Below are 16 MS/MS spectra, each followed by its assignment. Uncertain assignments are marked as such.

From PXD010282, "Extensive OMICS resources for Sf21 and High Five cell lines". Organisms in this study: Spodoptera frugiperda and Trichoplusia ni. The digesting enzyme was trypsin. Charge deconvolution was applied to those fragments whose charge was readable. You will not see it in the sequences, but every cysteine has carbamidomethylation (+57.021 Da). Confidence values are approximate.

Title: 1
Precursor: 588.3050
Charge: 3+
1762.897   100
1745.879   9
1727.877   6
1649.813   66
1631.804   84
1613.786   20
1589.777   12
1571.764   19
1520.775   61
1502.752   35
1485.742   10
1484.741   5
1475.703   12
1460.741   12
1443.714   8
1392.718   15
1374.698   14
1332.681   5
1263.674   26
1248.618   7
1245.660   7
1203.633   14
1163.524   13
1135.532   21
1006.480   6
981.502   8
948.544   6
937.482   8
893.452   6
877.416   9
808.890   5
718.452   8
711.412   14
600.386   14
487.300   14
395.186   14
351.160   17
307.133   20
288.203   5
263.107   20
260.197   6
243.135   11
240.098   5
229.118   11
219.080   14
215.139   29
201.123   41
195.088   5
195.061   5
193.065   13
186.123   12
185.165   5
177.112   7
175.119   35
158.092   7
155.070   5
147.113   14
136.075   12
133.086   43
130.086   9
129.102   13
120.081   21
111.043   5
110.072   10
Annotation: 158.092 y1-NH3+; 175.119 y1+; 215.139 a2+; 243.135 b2+; 288.203 y2+; 487.300 y4+; 600.386 y5+; 877.416 y7-H2O+; 1135.532 a10+; 1163.524 b10+; 1245.660 y11-H2O+; 1263.674 y11+; 1374.698 y12-H2O+; 1392.718 y12+; 1475.703 b13+; 1502.752 y13-H2O+; 1520.775 y13+; 1571.764 b14-NH3+; 1631.804 y14-H2O+; 1649.813 y14+; 1762.897 parent+
Call: IEQEAALLQELAQLR + a calcium ion in place of two protons (+37.947 Da) (site open)
Confidence: 0.90
Measured neutral mass: 1761.893 Da

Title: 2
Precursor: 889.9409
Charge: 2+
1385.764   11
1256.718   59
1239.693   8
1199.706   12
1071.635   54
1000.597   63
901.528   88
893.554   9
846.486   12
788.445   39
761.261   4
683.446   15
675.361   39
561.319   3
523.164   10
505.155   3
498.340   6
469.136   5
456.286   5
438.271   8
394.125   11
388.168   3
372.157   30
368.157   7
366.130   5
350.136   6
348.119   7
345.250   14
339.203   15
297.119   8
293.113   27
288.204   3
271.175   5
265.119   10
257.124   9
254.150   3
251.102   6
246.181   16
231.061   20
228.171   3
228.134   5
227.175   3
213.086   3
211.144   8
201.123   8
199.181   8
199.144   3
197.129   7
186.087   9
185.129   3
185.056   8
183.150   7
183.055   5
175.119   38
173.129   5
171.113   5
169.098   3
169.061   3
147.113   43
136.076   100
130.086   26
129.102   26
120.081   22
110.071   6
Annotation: 136.076 Imm-Y; 171.113 internal AV; 175.119 y1+; 186.087 internal GQ; 199.181 internal LI-CO; 227.175 internal LI; 228.134 internal IN; 231.061 b2+; 257.124 internal GQA; 265.119 internal YE-CO; 271.175 y2-NH3+; 288.204 y2+; 293.113 internal YE; 350.136 internal YEG; 366.130 a3+; 388.168 internal INC; 394.125 b3+; 505.155 b4-H2O+; 523.164 b4+; 561.319 y4+; 675.361 y5+; 788.445 y6+; 901.528 y7+; 1000.597 y8+; 1071.635 y9+; 1239.693 y11-NH3+; 1256.718 y11+; 1385.764 y12+
Call: N(deam)DYEGQAVLINCLLR
Confidence: 0.98
Mods: deamidation on N1
Molecular formula: C76H123N21O26S
Explained intensity: 64%
Bond coverage: 11 of 14
Measured neutral mass: 1777.867 Da

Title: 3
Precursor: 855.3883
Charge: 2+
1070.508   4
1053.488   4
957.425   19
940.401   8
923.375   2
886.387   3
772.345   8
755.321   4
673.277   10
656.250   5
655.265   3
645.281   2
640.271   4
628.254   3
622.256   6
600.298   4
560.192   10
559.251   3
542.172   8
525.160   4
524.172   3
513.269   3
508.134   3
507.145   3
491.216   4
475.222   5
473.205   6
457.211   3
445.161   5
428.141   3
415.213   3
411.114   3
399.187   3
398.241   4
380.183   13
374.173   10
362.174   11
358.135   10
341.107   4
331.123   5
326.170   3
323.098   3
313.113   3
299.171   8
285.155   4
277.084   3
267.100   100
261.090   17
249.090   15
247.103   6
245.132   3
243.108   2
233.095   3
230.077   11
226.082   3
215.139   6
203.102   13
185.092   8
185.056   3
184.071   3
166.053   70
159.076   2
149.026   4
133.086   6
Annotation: 166.053 y1+; 203.102 y2-CH4SO+; 215.139 internal LT; 230.077 b2+; 233.095 internal ME-CO; 245.132 internal IM; 249.090 y2-H2O+; 261.090 internal ME; 267.100 y2+; 285.155 internal VNA; 299.171 internal NAI; 313.113 internal N(deam)QS-H2O; 331.123 internal N(deam)QS; 341.107 b3-NH3+; 358.135 b3+; 362.174 y3-H2O+; 374.173 internal IME; 380.183 y3+; 398.241 internal IVNA; 428.141 b4-NH3+; 475.222 internal MELT; 491.216 y4-H2O+; 560.192 b5+; 622.256 y5-H2O+; 640.271 y5+; 645.281 a6+; 655.265 b6-H2O+; 656.250 b6-NH3+; 673.277 b6+; 755.321 b7-NH3+; 772.345 b7+; 886.387 b8+; 940.401 b9-NH3+; 957.425 b9+; 1053.488 b10-NH3+; 1070.508 b10+
Call: NN(deam)QSDIVNAIMELTM(ox)
Confidence: 0.90
Not ruled out: N(deam)NQSDIVNAIMELTM(ox) 0.05
Too few site-determining ions to place the modification firmly.
Mods: deamidation on N2 and oxidation on M15
Molecular formula: C69H116N18O28S2
Explained intensity: 80%
Bond coverage: 11 of 14
Measured neutral mass: 1708.762 Da

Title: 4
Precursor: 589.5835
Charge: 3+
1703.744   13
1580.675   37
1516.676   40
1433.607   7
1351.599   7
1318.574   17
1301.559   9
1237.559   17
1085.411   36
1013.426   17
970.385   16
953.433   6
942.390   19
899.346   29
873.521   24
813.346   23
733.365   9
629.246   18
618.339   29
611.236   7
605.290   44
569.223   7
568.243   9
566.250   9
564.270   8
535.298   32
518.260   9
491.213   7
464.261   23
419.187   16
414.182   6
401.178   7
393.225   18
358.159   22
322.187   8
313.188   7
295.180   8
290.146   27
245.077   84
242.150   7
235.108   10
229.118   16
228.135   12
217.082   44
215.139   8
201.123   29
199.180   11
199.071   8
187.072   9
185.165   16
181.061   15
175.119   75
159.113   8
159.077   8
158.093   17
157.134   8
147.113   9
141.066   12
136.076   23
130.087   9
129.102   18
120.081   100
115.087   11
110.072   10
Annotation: 120.081 Imm-F; 158.093 y1-NH3+; 159.077 a2+; 175.119 y1+; 187.072 b2+; 322.187 y2+; 393.225 y3+; 464.261 y4+; 535.298 y5+; 618.339 y6-CH4SO+; 733.365 y7-CH4SO+; 942.390 a8+; 970.385 b8+; 1085.411 b9+; 1301.559 y11-NH3+; 1318.574 y11+; 1433.607 y12+; 1516.676 y13-CH4SO+; 1580.675 y13+
Call: ADFDQLLEDM(ox)AAAFR plus a calcium ion in place of two protons (+37.947 Da), site not determined
Confidence: 0.90
Measured neutral mass: 1765.729 Da

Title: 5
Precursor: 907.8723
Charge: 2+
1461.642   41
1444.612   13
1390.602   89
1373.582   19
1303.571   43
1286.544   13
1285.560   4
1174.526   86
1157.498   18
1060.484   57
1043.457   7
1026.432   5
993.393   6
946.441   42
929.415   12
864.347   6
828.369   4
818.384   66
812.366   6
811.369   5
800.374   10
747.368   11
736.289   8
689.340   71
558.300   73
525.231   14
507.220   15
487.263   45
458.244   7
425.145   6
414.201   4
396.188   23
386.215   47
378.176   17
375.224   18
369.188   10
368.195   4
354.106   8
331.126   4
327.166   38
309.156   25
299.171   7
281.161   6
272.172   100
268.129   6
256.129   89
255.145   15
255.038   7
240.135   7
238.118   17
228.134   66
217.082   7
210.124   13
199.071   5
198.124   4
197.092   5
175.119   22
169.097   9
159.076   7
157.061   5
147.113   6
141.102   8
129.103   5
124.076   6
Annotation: 157.061 b2-H3PO4+; 159.076 internal AS; 175.119 y1+; 199.071 internal SE-H2O; 217.082 internal SE; 255.038 b2+; 255.145 y2-NH3+; 256.129 b3-H3PO4+; 272.172 y2+; 327.166 b4-H3PO4+; 331.126 internal SEN; 354.106 b3+; 369.188 y3-NH3+; 386.215 y3+; 414.201 b5-H3PO4+; 425.145 b4+; 487.263 y4+; 558.300 y5+; 689.340 y6+; 800.374 y7-H2O+; 818.384 y7+; 929.415 y8-NH3+; 946.441 y8+; 1043.457 y9-NH3+; 1060.484 y9+; 1157.498 y10-NH3+; 1174.526 y10+; 1285.560 y11-H2O+; 1286.544 y11-NH3+; 1303.571 y11+; 1373.582 y12-NH3+; 1390.602 y12+; 1444.612 y13-NH3+; 1461.642 y13+
Call: SS(ph)VASENNQEMATNPR
Confidence: 0.95
Not ruled out: S(ph)SVASENNQEMATNPR 0.05
Too few site-determining ions to place the modification firmly.
Mods: phosphorylation on S2
Molecular formula: C67H112N23O32PS
Explained intensity: 76%
Bond coverage: 14 of 15
Measured neutral mass: 1813.730 Da

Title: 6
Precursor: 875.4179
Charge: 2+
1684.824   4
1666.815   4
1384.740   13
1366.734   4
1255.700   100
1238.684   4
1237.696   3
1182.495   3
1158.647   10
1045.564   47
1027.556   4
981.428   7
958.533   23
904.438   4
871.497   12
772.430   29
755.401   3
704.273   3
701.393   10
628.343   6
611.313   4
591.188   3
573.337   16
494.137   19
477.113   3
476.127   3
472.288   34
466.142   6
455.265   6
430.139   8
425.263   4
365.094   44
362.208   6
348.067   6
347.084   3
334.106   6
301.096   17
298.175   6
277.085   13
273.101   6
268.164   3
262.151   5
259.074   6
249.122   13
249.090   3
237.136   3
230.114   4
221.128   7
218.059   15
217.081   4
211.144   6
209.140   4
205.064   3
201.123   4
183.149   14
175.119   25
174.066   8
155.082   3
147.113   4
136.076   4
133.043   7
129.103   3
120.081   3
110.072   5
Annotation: 133.043 a1+; 175.119 y1+; 183.149 internal PI-CO; 201.123 internal IS; 205.064 internal GM(ox); 211.144 internal PI; 218.059 b2+; 230.114 internal QT; 249.090 internal M(ox)E-CO; 259.074 internal M(ox)E-H2O; 262.151 y2+; 277.085 internal M(ox)E; 298.175 internal PIS; 301.096 b3-CH4SO+; 334.106 internal GM(ox)E; 347.084 b3-H2O+; 365.094 b3+; 430.139 b4-CH4SO+; 455.265 y4-NH3+; 466.142 a4+; 472.288 y4+; 476.127 b4-H2O+; 494.137 b4+; 573.337 y5+; 591.188 b5+; 701.393 y6+; 704.273 b6+; 755.401 y7-NH3+; 772.430 y7+; 871.497 y8+; 958.533 y9+; 1027.556 y10-H2O+; 1045.564 y10+; 1158.647 y11+; 1237.696 y12-H2O+; 1238.684 y12-NH3+; 1255.700 y12+; 1366.734 y13-H2O+; 1384.740 y13+
Call: CGM(ox)EPISSVAQTPLSR as its M+1 isotope
Confidence: 0.99
Mods: oxidation on M3
Molecular formula: C71H121N21O26S2
Explained intensity: 82%
Bond coverage: 13 of 15
Measured neutral mass: 1748.821 Da (M+1 peak)

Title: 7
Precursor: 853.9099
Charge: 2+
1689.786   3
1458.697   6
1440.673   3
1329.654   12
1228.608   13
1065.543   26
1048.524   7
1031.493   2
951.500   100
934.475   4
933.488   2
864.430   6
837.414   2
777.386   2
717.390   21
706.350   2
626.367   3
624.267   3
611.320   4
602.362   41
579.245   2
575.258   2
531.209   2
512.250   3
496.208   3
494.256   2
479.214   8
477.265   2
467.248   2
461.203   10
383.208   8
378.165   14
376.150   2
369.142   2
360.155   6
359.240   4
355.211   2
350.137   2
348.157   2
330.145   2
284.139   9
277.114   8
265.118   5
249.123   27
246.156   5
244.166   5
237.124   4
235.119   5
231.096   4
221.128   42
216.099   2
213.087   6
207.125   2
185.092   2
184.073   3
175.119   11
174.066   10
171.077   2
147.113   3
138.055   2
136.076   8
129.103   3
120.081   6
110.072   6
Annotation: 110.072 Imm-H; 120.081 Imm-F; 136.076 Imm-Y; 175.119 y1+; 207.125 internal PH-CO; 213.087 internal ET-H2O; 221.128 a2+; 231.096 internal ET; 235.119 internal PH; 237.124 internal TY-CO; 246.156 y2+; 249.123 b2+; 265.118 internal TY; 359.240 y3+; 360.155 b3-H2O+; 378.165 b3+; 461.203 b4-H2O+; 467.248 y9-H2O++; 479.214 b4+; 602.362 y6+; 624.267 b5-H2O+; 717.390 y7+; 837.414 y8-NH3+; 933.488 y9-H2O+; 934.475 y9-NH3+; 951.500 y9+; 1048.524 y10-NH3+; 1065.543 y10+; 1228.608 y11+; 1329.654 y12+; 1458.697 y13+
Call: TFETYNPHDGSVIAR
Confidence: 0.75
Not ruled out: none of these 0.25
Measured neutral mass: 1705.805 Da

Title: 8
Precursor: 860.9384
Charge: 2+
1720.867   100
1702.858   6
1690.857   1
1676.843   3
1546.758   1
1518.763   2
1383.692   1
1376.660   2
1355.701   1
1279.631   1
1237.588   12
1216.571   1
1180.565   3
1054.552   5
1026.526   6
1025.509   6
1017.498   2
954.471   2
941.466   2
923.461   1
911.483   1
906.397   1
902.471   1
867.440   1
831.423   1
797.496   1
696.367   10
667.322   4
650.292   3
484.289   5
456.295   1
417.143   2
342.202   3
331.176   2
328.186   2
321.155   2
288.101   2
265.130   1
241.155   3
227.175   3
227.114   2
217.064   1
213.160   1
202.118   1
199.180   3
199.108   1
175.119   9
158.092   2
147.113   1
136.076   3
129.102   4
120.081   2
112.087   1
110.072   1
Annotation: 112.087 Imm-R-NH3; 136.076 Imm-Y; 158.092 y1-NH3+; 175.119 y1+; 213.160 a2+; 241.155 b2+; 321.155 y2-NH3+; 328.186 b3+; 456.295 a4+; 484.289 b4+; 650.292 y5-NH3+; 667.322 y5+; 696.367 b6+; 867.440 y7+; 923.461 b9-H2O+; 941.466 b9+; 954.471 y8+; 1025.509 y9+; 1054.552 b10+; 1237.588 y11+; 1355.701 a13+; 1376.660 y12-NH3+; 1383.692 b13+; 1518.763 a14+; 1546.758 b14+; 1720.867 parent+
Call: (fo)-VLSRPDASSLPTMYR
Confidence: 0.75
Not ruled out: VLS(fo)RPDASSLPTMYR 0.10; none of these 0.15
Too few site-determining ions to place the modification firmly.
Measured neutral mass: 1719.862 Da

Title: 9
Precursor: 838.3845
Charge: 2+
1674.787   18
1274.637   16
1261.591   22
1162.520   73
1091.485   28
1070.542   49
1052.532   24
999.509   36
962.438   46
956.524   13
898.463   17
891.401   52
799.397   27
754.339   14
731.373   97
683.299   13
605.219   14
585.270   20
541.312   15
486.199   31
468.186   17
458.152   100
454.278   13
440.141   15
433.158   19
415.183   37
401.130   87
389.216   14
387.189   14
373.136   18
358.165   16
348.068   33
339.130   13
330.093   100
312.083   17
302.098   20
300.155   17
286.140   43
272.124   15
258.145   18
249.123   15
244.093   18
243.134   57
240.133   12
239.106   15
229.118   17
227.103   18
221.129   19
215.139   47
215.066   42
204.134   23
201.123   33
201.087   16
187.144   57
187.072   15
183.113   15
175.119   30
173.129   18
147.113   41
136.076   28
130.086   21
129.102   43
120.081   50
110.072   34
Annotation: 120.081 Imm-F; 129.102 y1-H2O+; 130.086 y1-NH3+; 147.113 y1+; 258.145 a3+; 272.124 internal AEA; 286.140 b3+; 300.155 internal EVA; 339.130 internal PD(-h2o)GS; 387.189 a4+; 415.183 b4+; 486.199 internal PD(-h2o)GSF; 585.270 internal PD(-h2o)GSFV; 731.373 y7+; 891.401 y8+; 962.438 y9+; 1091.485 y10+; 1162.520 y11+; 1261.591 y12+
Call: GDLEVAEACPD(-h2o)GSFVK
Confidence: 0.75
Not ruled out: GDLEVAEACPDGS(-h2o)FVK 0.05; none of these 0.20
Too few site-determining ions to place the modification firmly.
Measured neutral mass: 1674.754 Da

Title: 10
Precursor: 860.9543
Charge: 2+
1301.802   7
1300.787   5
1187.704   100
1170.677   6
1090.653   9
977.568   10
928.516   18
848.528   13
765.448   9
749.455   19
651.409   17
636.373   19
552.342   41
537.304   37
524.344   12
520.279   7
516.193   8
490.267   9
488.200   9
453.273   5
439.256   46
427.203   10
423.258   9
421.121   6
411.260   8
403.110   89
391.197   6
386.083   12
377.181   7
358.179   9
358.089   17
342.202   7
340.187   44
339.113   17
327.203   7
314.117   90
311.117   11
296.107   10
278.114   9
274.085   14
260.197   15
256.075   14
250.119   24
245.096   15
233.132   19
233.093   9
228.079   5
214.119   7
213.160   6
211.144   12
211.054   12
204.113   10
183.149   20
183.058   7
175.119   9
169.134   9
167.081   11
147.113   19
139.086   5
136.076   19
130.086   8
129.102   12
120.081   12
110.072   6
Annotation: 129.102 y1-H2O+; 130.086 y1-NH3+; 136.076 Imm-Y; 147.113 y1+; 256.075 b2-H2O+; 260.197 y2+; 274.085 b2+; 327.203 internal LVN; 340.187 internal PLE; 342.202 internal LEV; 358.179 internal M(ox)LP; 377.181 internal VNY; 391.197 internal NYI; 403.110 b3-H2O+; 421.121 b3+; 423.258 y3+; 439.256 internal PLEV; 453.273 internal LPLE; 490.267 internal LVNY; 516.193 b4-H2O+; 520.279 y4-NH3+; 537.304 y4+; 552.342 internal PLEVL; 636.373 y5+; 651.409 internal PLEVLV; 749.455 y6+; 848.528 y7+; 977.568 y8+; 1090.653 y9+; 1170.677 y10-NH3+; 1187.704 y10+; 1300.787 y11+
Call: CP(ox)M(ox)LPLEVLVNYIK
Confidence: 0.90
Mods: oxidation on P2 and oxidation on M3
Molecular formula: C78H129N17O22S2
Explained intensity: 59%
Bond coverage: 12 of 13
Measured neutral mass: 1719.894 Da

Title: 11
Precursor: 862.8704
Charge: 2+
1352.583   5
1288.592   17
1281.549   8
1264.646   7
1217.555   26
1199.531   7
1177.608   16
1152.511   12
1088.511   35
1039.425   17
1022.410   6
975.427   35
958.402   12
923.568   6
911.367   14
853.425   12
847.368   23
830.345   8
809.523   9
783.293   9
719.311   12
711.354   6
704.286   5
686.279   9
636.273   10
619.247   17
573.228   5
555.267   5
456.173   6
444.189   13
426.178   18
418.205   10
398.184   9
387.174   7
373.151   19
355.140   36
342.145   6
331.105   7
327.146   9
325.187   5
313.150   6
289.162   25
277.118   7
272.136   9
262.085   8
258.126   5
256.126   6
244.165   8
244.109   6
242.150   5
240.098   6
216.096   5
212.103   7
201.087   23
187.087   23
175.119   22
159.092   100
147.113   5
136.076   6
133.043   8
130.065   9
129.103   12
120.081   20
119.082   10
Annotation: 159.092 Imm-W; 175.119 y1+; 201.087 internal AE; 242.150 internal LQ; 244.109 internal GW; 272.136 y2-NH3+; 289.162 y2+; 355.140 b3-H2O+; 373.151 b3+; 418.205 y3+; 426.178 b4-H2O+; 444.189 b4+; 573.228 b5+; 619.247 y4-NH3+; 636.273 y4+; 719.311 y5-CH4SO+; 847.368 y6-CH4SO+; 911.367 y6+; 975.427 y7-CH4SO+; 1039.425 y7+; 1088.511 y8-CH4SO+; 1152.511 y8+; 1217.555 y9-CH4SO+; 1281.549 y9+; 1288.592 y10-CH4SO+; 1352.583 y10+
Call: EGWAELQQM(ox)W(diox)ENR
Confidence: 0.90
Mods: oxidation on M9 and dioxidation on W10
Molecular formula: C73H105N21O26S
Explained intensity: 62%
Bond coverage: 9 of 12
Measured neutral mass: 1723.726 Da

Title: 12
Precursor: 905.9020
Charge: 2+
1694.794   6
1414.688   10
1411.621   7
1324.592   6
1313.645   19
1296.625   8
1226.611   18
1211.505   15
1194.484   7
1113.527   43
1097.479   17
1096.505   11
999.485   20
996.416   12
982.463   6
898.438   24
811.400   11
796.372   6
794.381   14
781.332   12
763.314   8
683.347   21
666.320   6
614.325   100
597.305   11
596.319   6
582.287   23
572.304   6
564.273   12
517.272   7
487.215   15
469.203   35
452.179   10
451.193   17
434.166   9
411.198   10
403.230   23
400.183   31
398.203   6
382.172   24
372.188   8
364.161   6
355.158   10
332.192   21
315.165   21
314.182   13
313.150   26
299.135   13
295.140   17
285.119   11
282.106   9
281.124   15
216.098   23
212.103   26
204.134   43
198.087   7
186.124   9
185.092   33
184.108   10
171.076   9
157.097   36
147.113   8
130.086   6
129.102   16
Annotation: 129.102 y1-H2O+; 130.086 y1-NH3+; 147.113 y1+; 157.097 a2+; 184.108 internal PN-CO; 185.092 b2+; 186.124 y2-H2O+; 198.087 internal NT-H2O; 204.134 y2+; 212.103 internal PN; 216.098 internal NT; 281.124 b3-H2O+; 282.106 b3-NH3+; 295.140 internal PNT-H2O; 299.135 b3+; 313.150 internal PNT; 314.182 y3-H2O+; 315.165 y3-NH3+; 332.192 y3+; 372.188 a4+; 382.172 b4-H2O+; 400.183 b4+; 403.230 y4+; 411.198 internal PNAQ; 469.203 b5-H2O+; 487.215 b5+; 517.272 y5+; 582.287 b6-H2O+; 597.305 y6-NH3+; 614.325 y6+; 683.347 y7-H3PO4+; 763.314 y7-H2O+; 811.400 y8-H3PO4+; 898.438 y9-H3PO4+; 996.416 y9+; 999.485 y10-H3PO4+; 1113.527 y11-H3PO4+; 1194.484 y11-NH3+; 1211.505 y11+; 1226.611 y12-H3PO4+; 1313.645 y13-H3PO4+; 1324.592 y12+; 1411.621 y13+; 1414.688 y14-H3PO4+
Call: SPNTSINTSQS(ph)PNAQGK
Confidence: 0.99
Mods: phosphorylation on S11
Molecular formula: C69H116N23O32P
Explained intensity: 82%
Bond coverage: 12 of 16
Measured neutral mass: 1809.789 Da

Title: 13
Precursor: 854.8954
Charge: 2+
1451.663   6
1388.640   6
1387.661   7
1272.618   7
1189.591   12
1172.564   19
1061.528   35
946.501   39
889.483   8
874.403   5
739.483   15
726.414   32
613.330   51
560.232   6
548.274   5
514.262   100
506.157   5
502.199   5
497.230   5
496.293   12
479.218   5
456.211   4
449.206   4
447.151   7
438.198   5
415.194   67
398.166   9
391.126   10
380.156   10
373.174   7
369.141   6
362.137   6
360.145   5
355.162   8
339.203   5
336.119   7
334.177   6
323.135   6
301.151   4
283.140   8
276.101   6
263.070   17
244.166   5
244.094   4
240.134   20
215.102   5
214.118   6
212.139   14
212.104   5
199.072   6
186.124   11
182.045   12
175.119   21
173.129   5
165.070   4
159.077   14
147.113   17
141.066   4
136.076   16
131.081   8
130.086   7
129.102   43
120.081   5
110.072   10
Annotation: 129.102 y1-H2O+; 130.086 y1-NH3+; 131.081 a2+; 136.076 Imm-Y; 141.066 b2-H2O+; 147.113 y1+; 159.077 b2+; 186.124 internal VN-CO; 214.118 internal VN; 215.102 internal VD; 240.134 b3-H2O+; 244.094 internal QD; 263.070 internal DM(ox); 276.101 internal M(ox)Q; 283.140 y3-H2O+; 301.151 y3+; 334.177 internal GYL; 336.119 internal DGY; 355.162 b4-H2O+; 362.137 internal VDM(ox); 373.174 b4+; 391.126 internal DM(ox)Q; 398.166 y4-NH3+; 415.194 y4+; 449.206 internal DGYL; 456.211 b5-CH4SO+; 497.230 y5-NH3+; 502.199 b5-H2O+; 506.157 internal DM(ox)QD; 514.262 y5+; 613.330 y6+; 726.414 y7+; 889.483 y8+; 946.501 y9+; 1061.528 y10+; 1172.564 y11-NH3+; 1189.591 y11+; 1272.618 y12-CH4SO+; 1451.663 y13+
Call: GTVDM(ox)QDGYLVVNGN(-nh3)K
Confidence: 0.65
Not ruled out: GTVDM(ox)QDGYLVVN(-nh3)GNK 0.05; none of these 0.30
Too few site-determining ions to place the modification firmly.
Measured neutral mass: 1707.776 Da

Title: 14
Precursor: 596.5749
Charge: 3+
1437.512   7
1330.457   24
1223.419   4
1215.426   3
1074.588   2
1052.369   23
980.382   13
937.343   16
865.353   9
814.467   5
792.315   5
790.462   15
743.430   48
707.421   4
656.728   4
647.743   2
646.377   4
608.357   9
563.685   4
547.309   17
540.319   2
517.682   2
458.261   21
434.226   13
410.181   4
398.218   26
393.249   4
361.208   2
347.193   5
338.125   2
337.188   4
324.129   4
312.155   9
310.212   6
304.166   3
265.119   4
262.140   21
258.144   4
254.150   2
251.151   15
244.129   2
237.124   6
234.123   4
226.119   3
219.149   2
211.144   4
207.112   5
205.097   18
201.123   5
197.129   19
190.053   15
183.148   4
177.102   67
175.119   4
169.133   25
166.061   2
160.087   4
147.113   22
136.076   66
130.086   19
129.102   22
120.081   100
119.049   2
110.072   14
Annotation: 120.081 Imm-F; 129.102 y1-H2O+; 130.086 y1-NH3+; 136.076 Imm-Y; 147.113 y1+; 169.133 internal PV-CO; 177.102 a2+; 197.129 internal PV; 205.097 b2+; 234.123 a3+; 244.129 y2-H2O+; 262.140 y2+; 304.166 internal GFV; 312.155 internal DPV; 361.208 y3+; 458.261 y4+; 792.315 y13++; 937.343 b8+; 1052.369 b9+; 1215.426 b10+; 1330.457 b11+
Call: GFGFVEFDDYDPVDK plus a calcium ion in place of two protons (+37.947 Da), site not determined
Confidence: 0.90
Measured neutral mass: 1786.703 Da

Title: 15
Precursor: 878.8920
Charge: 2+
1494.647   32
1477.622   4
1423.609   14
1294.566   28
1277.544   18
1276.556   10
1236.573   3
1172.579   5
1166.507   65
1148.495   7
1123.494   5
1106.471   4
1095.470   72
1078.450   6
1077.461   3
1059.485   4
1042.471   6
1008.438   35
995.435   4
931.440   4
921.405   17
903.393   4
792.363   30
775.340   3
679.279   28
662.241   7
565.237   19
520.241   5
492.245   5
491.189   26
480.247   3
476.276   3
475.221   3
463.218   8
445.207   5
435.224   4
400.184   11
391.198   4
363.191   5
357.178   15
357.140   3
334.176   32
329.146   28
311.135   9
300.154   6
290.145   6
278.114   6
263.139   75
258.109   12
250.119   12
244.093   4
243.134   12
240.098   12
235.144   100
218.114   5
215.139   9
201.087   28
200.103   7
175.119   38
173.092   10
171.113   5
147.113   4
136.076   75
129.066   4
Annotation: 136.076 Imm-Y; 171.113 internal VA; 173.092 internal AE-CO; 175.119 y1+; 200.103 internal QA; 201.087 internal AE; 215.139 internal EL-CO; 235.144 a2+; 240.098 internal EQ-H2O; 243.134 internal EL; 258.109 internal EQ; 263.139 b2+; 290.145 y2+; 300.154 internal VAE; 311.135 internal AEQ-H2O; 329.146 internal AEQ; 334.176 b3+; 357.178 internal ELN; 400.184 internal AEQA; 435.224 a4+; 445.207 b4-H2O+; 463.218 b4+; 491.189 y3-NH3+; 565.237 y4+; 679.279 y5+; 775.340 y6-NH3+; 792.363 y6+; 903.393 y7-H2O+; 921.405 y7+; 1008.438 y8+; 1077.461 y9-H2O+; 1078.450 y9-NH3+; 1095.470 y9+; 1148.495 y10-H2O+; 1166.507 y10+; 1276.556 y11-H2O+; 1277.544 y11-NH3+; 1294.566 y11+; 1423.609 y12+; 1477.622 y13-NH3+; 1494.647 y13+
Call: YVAEQASSELNGW(diox)DR
Confidence: 0.90
Mods: dioxidation on W13
Molecular formula: C74H109N21O29
Explained intensity: 90%
Bond coverage: 12 of 14
Measured neutral mass: 1755.769 Da

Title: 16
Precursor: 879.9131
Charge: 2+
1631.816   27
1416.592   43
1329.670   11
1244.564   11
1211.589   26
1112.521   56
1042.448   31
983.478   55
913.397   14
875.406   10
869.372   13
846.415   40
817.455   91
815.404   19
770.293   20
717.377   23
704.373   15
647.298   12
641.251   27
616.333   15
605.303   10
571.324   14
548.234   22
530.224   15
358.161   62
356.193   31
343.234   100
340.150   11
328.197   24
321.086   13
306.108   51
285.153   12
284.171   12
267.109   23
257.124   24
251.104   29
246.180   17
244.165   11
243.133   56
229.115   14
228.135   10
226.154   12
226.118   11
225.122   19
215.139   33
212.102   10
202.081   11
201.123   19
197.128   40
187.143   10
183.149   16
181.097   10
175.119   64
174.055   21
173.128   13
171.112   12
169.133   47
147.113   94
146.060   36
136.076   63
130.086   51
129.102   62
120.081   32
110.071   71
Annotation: 110.071 Imm-H; 129.102 y1-H2O+; 130.086 y1-NH3+; 147.113 y1+; 187.143 a2+; 197.128 b2-H2O+; 215.139 b2+; 246.180 y2+; 267.109 internal EH; 343.234 y3+; 530.224 b4-H2O+; 548.234 b4+; 616.333 y6+; 647.298 b5+; 717.377 y7+; 846.415 y8+; 913.397 b7+; 983.478 y9+; 1042.448 b8+; 1112.521 y10+; 1211.589 y11+; 1416.592 b12+
Call: TLDW(diox)VEHETSGEPVK
Confidence: 0.90
Mods: dioxidation on W4
Molecular formula: C76H115N19O29
Explained intensity: 45%
Bond coverage: 10 of 14
Measured neutral mass: 1757.812 Da